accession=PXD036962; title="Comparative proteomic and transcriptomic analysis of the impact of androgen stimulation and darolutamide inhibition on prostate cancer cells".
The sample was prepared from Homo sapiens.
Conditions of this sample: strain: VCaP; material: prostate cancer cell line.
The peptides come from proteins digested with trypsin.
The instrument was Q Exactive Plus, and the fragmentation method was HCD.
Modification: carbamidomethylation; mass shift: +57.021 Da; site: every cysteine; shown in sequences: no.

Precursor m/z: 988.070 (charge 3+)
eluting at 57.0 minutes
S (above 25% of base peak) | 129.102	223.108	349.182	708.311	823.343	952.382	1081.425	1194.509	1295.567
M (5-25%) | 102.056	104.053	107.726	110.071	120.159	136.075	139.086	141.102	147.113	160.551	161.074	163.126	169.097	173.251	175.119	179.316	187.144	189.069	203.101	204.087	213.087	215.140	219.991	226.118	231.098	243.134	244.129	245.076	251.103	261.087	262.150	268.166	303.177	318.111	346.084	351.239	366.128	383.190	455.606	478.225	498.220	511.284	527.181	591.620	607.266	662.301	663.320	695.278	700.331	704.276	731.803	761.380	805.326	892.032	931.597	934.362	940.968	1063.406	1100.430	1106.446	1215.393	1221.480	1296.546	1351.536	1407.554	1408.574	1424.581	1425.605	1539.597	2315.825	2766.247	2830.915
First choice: SYDKPAVDDDDEGMETLEEDTEESSR
Probability: 99%
Alternative assignments: none found
PTMs: none
Theoretical neutral mass: 2961.1829 Da
Intensity explained: 70%
Protein: Partitioning defective 3 homolog (PARD3, Q8TEW0)
Taxon: Homo sapiens
Peaks accounted for:
175.12	y1
262.15	y2
349.18	y3
478.23	y4
607.27	y5
708.31	y6
823.34	y7
952.38	y8
1081.43	y9
1194.51	y10
1295.57	y11
251.10	b2
366.13	b3
761.38	b7
1221.48	b11
1407.55	b13
704.28	b13(2+)
805.33	y7-H2O
934.36	y8-H2O
1063.41	y9-H2O
695.28	b13-H2O(2+)
223.11	a2
141.10	PA-CO internal
161.07	GM-CO internal
169.10	PA internal
187.14	TL-CO internal
189.07	GM internal
203.10	ET-CO internal
213.09	ET-H2O internal
215.14	TL internal
231.10	ET internal
243.13	LE internal
244.13	DK internal
245.08	DE internal
261.09	ME internal
268.17	PAV internal
318.11	EGM internal
346.08	DDD internal
383.19	PAVD internal
498.22	PAVDD internal
102.06	imm(E)
104.05	imm(M)
136.08	imm(Y)